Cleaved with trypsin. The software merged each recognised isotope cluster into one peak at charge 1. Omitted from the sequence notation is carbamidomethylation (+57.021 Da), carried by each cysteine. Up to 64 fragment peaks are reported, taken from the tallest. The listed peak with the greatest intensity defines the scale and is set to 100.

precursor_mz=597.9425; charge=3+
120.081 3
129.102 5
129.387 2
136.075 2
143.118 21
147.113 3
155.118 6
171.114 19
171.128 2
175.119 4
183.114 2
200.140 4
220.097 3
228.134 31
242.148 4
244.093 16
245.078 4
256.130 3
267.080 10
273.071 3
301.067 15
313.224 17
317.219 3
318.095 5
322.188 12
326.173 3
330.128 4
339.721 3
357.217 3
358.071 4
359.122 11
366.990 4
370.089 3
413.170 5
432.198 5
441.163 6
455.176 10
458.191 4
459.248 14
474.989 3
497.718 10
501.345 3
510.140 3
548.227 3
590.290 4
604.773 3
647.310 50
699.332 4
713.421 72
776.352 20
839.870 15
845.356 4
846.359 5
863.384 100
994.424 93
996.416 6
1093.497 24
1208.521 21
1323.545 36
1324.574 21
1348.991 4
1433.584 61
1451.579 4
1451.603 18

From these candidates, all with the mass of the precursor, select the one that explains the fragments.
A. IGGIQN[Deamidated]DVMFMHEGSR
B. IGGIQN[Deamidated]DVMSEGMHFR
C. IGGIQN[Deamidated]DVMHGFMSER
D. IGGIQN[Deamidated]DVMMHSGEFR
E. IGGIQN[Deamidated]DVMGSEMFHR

B = IGGIQN[Deamidated]DVMSEGMHFR. Ion matches (b and y): 14 for A, 18 for B, 14 for C, 15 for D and 16 for E.

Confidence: 98%
Labelled peaks: imm(F) (120.08), a2 (143.12), b2 (171.11), y1 (175.12), a3 (200.14), b3 (228.13), int. QN[Deamidated] (244.09), y2 (322.19), int. N[Deamidated]DV (330.13), int. QN[Deamidated]D (359.12), y7++ (432.20), int. QN[Deamidated]DV (458.19), y3 (459.25), y8++ (497.72), y4 (590.29), y5 (647.31), b7 (699.33), y6 (776.35), y15++ (839.87), y7-NH3 (846.36), y7 (863.38), y8 (994.42), y9 (1093.50), y10 (1208.52), y11 (1323.55), y12-H2O (1433.58), y12 (1451.60)